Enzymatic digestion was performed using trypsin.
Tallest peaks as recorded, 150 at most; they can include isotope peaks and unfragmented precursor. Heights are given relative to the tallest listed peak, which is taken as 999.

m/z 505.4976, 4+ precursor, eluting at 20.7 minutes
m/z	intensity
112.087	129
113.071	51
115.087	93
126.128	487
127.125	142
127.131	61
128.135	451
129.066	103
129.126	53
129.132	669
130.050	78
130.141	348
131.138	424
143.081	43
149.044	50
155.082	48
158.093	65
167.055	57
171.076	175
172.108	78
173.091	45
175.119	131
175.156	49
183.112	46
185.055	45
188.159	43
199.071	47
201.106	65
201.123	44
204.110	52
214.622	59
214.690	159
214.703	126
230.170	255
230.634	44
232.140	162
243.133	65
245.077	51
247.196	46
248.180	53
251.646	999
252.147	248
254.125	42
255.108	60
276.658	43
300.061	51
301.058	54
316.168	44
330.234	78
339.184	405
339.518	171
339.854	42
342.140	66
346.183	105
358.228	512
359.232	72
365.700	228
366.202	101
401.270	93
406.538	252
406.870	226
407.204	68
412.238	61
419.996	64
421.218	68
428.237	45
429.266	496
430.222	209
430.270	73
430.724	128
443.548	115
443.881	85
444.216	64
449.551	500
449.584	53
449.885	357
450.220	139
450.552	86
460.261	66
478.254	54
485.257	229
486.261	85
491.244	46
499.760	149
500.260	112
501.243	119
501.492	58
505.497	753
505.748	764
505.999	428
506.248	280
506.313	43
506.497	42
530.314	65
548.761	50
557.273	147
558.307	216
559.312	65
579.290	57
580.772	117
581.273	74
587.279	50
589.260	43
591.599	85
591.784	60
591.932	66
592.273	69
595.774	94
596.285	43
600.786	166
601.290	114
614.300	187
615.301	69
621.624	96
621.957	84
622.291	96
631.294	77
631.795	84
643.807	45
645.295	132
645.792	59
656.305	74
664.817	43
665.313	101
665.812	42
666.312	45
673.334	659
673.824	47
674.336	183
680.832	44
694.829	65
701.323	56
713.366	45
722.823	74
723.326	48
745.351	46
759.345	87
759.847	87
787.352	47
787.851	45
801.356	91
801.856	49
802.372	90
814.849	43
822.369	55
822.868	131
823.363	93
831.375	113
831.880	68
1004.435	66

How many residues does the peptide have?
The peptide has 16 residues.

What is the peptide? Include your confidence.
[TMT6plex]-QAEDESDREVEGGRGR
Estimated confidence: 99%
Other contenders: -

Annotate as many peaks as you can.
251.646 y5^2, 505.748 parent^4 M+1, 505.497 parent^4, 129.132 tag reporter, 673.334 b4, 358.228 b1, 449.551 y12^3, 429.266 b2, 126.128 tag reporter, 128.135 tag reporter, 505.999 parent^4 M+2, 131.138 tag reporter, 339.184 y9^3, 449.885 y12^3 M+1, 130.141 tag reporter, 506.248 parent^4 M+3, 230.170 cleaved tag, 406.538 y11^3, 252.147 y5^2 M+1, 485.257 y5-NH3, 365.700 y7^2, 406.870 y11^3 M+1, 558.307 b3, 430.222 y8^2, 614.300 y6-NH3, 674.336 b4 M+1, 339.518 y9^3 M+1, 600.786 y11-NH3^2, 232.140 y2, 499.760 y9-NH3^2, 557.273 y10-NH3^2, 127.125 tag reporter, 450.220 y12^3 M+2, 645.295 b9^2, 175.119 y1, 822.868 y15-NH3^2, 112.087 R-NH3 immonium, 430.724 y8^2 M+1, 501.243 parent-NH3^4, 580.772 b8^2, 601.290 y11-NH3^2 M+1, 831.375 y15^2, 500.260 y9-NH3^2 M+1, 366.202 y7^2 M+1, 665.313 y12-NH3^2, 401.270 a2, 823.363 y15-NH3^2 M+1, 802.372 b5, 759.847 b11^2 M+1, 759.345 b11^2, 450.552 y12^3 M+3, 486.261 y5-NH3 M+1, 330.234 a1, 581.273 b8^2 M+1, 656.305 b4-NH3, 722.823 y13-NH3^2, 430.270 b2 M+1, 359.232 b1 M+1, 615.301 y6-NH3 M+1, 407.204 y11^3 M+2, 421.218 y8-H2O^2, 831.880 y15^2 M+1, 1004.435 b7, 559.312 b3 M+1, 694.829 b10^2, 158.093 y1-NH3, 243.133 y5-NH3^2, 530.314 a3, 127.131 tag reporter, 412.238 b2-NH3, 214.622 y4-NH3^2, 645.792 b9^2 M+1, 501.492 parent-NH3^4 M+1, 822.369 y15-H2O^2, 129.126 tag reporter, 245.077 internal-ED, 723.326 y13-NH3^2 M+1, 787.352 y14-NH3^2, 673.824 y12^2, 713.366 y7-NH3, 428.237 y4-NH3, 666.312 y12-NH3^2 M+2, 787.851 y14-NH3^2 M+1, 316.168 y6^2, 664.817 y12-H2O^2, 339.854 y9^3 M+2, 665.812 y12-NH3^2 M+1

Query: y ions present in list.
y1, y2, y5, y6, y7, y8, y9, y11, y12 and y15.

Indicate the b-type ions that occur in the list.
b1, b2, b3, b4, b5, b7, b8, b9, b10 and b11.